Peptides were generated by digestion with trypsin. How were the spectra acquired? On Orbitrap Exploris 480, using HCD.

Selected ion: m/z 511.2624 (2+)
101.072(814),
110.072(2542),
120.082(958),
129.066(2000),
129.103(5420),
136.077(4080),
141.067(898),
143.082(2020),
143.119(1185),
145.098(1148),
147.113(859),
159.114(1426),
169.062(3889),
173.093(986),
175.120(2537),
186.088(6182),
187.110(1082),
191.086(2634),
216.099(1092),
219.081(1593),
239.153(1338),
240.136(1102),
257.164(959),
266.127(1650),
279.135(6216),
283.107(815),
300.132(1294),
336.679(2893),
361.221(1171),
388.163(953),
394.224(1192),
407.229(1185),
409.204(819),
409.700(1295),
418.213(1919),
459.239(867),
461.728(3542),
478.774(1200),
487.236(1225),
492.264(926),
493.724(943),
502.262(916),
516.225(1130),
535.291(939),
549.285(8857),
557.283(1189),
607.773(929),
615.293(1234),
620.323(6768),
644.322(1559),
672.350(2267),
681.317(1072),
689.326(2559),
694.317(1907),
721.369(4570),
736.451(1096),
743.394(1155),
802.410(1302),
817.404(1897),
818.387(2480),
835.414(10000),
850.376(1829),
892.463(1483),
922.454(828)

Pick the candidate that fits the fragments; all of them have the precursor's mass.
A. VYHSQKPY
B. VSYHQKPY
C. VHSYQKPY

Choice B (VSYHQKPY). b and y ions with a match: 8 for A, 13 for B and 8 for C.

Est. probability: 99%
Peaks accounted for: 101.072 imm Q, 110.072 imm H, 136.077 imm Y, 159.114 a(2), 187.110 b(2), 279.135 y(2), 336.679 y(5)^2, 388.163 int. SYH, 394.224 int. HQK, 407.229 y(3), 409.700 y(6)-NH3^2, 418.213 y(6)^2, 459.239 a(4), 461.728 y(7)^2, 487.236 b(4), 502.262 p-H2O^2, 516.225 int. SYHQ, 535.291 y(4), 615.293 b(5), 672.350 y(5), 743.394 b(6), 818.387 y(6)-NH3, 835.414 y(6), 922.454 y(7)